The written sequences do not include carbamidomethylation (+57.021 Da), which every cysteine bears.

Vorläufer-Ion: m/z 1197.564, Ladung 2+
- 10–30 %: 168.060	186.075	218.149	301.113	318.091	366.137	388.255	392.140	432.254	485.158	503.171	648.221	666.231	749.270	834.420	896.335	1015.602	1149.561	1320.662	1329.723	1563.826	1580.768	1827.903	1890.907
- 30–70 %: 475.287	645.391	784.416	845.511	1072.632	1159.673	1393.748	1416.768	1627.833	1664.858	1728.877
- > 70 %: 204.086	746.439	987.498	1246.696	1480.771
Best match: SDDGQYTFSM(ox)SSGGLVTGLSGLAK
Chance of being right: 0.99
Molecular formula: C101H160N26O39S
Calculated monoisotopic mass: 2393.1057 Da
Intensity explained: 65%
Protein match: Trehalose-6-phosphate synthase (SMACR_06043, A0A8S8ZHB7)
Residues: 29-52
Protein's organism: Sordaria macrospora
Neutral mass: 2393.113 Da
Stretches of unproven order: S1-D3, G4-Q5, G14-L15, G18-L19, G21-L22, A23-K24
Peak assignments:
218.149: y2
301.113: internal DGQ
318.091: b3
388.255: y4
475.287: y5
485.158: b5-H2O
503.171: b5
645.391: y7
648.221: b6-H2O
666.231: b6
746.439: y8
749.270: b7-H2O
845.511: y9
896.335: b8-H2O
1015.602: y11
1072.632: y12
1159.673: y13
1246.696: y14
1393.748: y15
1416.768: y16-CH4SO
1480.771: y16
1563.826: y17-CH4SO
1627.833: y17
1728.877: y18

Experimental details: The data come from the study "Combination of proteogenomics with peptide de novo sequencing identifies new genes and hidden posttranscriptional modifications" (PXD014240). This one is from Sordaria macrospora. Experimental condition: strain: R19027 (wild type); genotype: wild type; genome: PRJNA391581; material: mycelium; time: 7 days; medium: BMM liquid medium; method: trypsin digestion, pH 8. Proteins were cut into peptides with trypsin.